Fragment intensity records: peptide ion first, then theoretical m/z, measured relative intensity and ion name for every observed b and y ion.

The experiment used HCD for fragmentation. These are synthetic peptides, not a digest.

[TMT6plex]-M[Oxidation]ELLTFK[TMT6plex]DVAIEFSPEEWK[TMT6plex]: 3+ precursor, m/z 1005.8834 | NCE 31
376.28=3.0 y_1 | 562.36=3.0 y_2 | 669.40=2.0 b_7++ | 726.91=6.0 b_8++ | 776.45=4.0 b_9++ | 811.97=5.0 b_10++ | 868.51=5.0 b_11++ | 917.49=8.0 y_5 |
933.03=5.0 b_12++ | 1004.53=4.0 y_6 | 1006.56=100.0 b_13++ | 1050.08=4.0 b_14++ | 1092.09=1.0 y_14++ | 1142.62=2.0 y_15++ | 1151.59=5.0 y_7 | 1199.16=1.0 y_16++ |
1227.65=1.0 b_17++ | 1255.70=2.0 y_17++ | 1280.64=4.0 y_8 | 1320.22=1.0 y_18++ | 1393.72=3.0 y_9 | 1464.76=2.0 y_10 | 1563.83=2.0 y_11

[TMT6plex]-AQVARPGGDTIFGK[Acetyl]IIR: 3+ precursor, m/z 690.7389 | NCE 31
175.12=22.0 y_1 | 301.21=8.0 b_1 | 378.24=35.0 b_5++ | 429.27=8.0 b_2 | 528.33=7.0 b_3 | 541.30=100.0 b_9++ | 591.83=7.0 b_10++ | 599.37=7.0 b_4 |
628.41=9.0 y_5 | 648.37=12.0 b_11++ | 658.37=9.0 y_12++ | 721.90=6.0 b_12++ | 750.41=6.0 b_13++ | 775.48=19.0 y_6 | 821.48=10.0 y_15++ | 835.46=41.0 b_14++ |
885.50=16.0 y_16++ | 888.57=5.0 y_7 | 892.01=24.0 b_15++ | 948.55=12.0 b_16++ | 989.61=34.0 y_8 | 1315.74=16.0 y_12

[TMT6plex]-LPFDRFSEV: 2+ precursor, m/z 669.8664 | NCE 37
118.09=3.0 y_1 | 247.13=2.0 y_2 | 334.16=2.0 y_3 | 343.25=100.0 b_1 | 429.76=19.0 b_5++ | 440.31=2.0 b_2 | 498.74=2.0 y_8++ | 503.29=2.0 b_6++ |
546.81=4.0 b_7++ | 587.38=11.0 b_3 | 611.33=17.0 b_8++ | 637.33=36.0 y_5 | 702.40=23.0 b_4 | 752.36=3.0 y_6 | 899.43=4.0 y_7 | 996.48=80.0 y_8